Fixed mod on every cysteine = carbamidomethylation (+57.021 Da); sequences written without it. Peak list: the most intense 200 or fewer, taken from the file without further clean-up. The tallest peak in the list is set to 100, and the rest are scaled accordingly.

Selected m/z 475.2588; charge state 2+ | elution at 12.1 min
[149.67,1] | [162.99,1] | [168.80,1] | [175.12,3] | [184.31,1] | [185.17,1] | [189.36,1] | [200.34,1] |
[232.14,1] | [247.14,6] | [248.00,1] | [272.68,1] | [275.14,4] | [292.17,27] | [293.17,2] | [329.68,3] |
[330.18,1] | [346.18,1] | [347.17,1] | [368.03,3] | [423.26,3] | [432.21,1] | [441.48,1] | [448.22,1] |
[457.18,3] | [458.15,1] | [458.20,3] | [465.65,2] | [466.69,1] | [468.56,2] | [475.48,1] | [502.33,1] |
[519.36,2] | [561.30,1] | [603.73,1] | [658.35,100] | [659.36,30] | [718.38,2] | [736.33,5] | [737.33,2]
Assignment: YKPITN(+0.98)GR
How sure: very likely, 95%
PTMs: deamidation on N6 | Elemental formula: C42H68N12O13 | Theoretical neutral mass: 948.5029 Da | Error: +0.2 ppm | Bond coverage: 6 of 7 | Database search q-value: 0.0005 | From protein: Large ribosomal subunit protein uL2 (rplB, P60431) | Residues: 6-13 | Taxon: Staphylococcus aureus
Marked peaks: 175.12 y_1, 232.14 y_2, 275.14 b_2-NH3, 292.17 b_2, 293.17 b_2 13C, 329.68 y_6(2+), 330.18 y_6(2+) 13C, 347.17 y_3, 448.22 y_4, 561.30 y_5, 658.35 y_6, 659.36 y_6 13C, 718.38 b_6

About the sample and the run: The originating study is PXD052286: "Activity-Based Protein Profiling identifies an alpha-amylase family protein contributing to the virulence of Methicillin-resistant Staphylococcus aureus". This one is from Staphylococcus aureus. Live cells labelled with biotinylated probes (2 µM) or DMSO, lysed in RIPA, streptavidin enrichment, on-bead trypsin digestion, C18 cleanup; nanoLC C18 60 min gradient, Orbitrap Exploris 480 DDA Top20; Proteome Discoverer 2.5. The sample: strain: USA300 JE2; material: cells; medium: tryptic soy agar with 100 mM MgCl2; time: 24 h growth; extract: streptavidin enrichment of probe-labelled proteins. Digested with trypsin. Fragmentation was done with CID.